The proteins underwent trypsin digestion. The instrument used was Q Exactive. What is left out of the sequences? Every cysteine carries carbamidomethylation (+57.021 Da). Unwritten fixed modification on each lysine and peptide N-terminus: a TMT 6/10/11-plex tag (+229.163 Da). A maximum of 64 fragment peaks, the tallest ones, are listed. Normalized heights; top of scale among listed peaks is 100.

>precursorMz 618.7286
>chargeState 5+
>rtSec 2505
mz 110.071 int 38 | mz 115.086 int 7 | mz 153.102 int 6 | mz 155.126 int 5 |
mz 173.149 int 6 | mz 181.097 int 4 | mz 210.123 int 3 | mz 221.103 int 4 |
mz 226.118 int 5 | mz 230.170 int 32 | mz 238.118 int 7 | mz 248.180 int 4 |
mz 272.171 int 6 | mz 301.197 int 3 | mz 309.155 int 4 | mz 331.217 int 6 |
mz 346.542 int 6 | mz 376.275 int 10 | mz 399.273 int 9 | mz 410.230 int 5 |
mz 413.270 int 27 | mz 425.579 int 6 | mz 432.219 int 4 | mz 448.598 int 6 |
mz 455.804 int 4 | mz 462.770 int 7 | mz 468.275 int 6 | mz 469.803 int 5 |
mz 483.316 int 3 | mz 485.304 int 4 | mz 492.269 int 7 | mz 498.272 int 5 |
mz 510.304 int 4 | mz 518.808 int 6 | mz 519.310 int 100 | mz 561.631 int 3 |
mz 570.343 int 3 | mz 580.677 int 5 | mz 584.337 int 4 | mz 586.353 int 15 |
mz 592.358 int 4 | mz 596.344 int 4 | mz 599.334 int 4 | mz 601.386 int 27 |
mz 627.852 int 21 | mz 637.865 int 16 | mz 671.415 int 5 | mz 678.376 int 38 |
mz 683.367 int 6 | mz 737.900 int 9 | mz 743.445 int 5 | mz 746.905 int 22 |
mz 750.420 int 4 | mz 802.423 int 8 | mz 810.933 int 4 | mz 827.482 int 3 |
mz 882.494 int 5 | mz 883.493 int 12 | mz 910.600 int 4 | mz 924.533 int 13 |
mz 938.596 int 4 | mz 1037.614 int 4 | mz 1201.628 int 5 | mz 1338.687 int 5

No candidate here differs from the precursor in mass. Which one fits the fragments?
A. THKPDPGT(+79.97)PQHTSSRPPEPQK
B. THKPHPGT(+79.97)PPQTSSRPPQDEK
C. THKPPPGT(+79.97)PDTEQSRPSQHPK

Option: A; peptide: THKPDPGT(+79.97)PQHTSSRPPEPQK. Matched ions (b and y): 19 for A, 4 for B and 4 for C.

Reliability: very high
Peak annotations:
mz,ion
519.310,b5^2
110.071,H immonium
678.376,y10^2
230.170,whole tag
413.270,b3^2
601.386,y3
746.905,y11^2
627.852,y9^2
637.865,b8-98^2
924.533,y6
376.275,y1
737.900,y11-18^2
802.423,y12-17^2
462.770,y6^2
346.542,b5^3
331.217,b1
468.275,b2
226.118,internal PQ
498.272,y11^3
596.344,b7^2
750.420,b10-98^2
510.304,b5-18^2
432.219,internal TSSR
584.337,y8^2
1037.614,b5
810.933,y12^2
301.197,y3^2
570.343,internal KPD
827.482,y5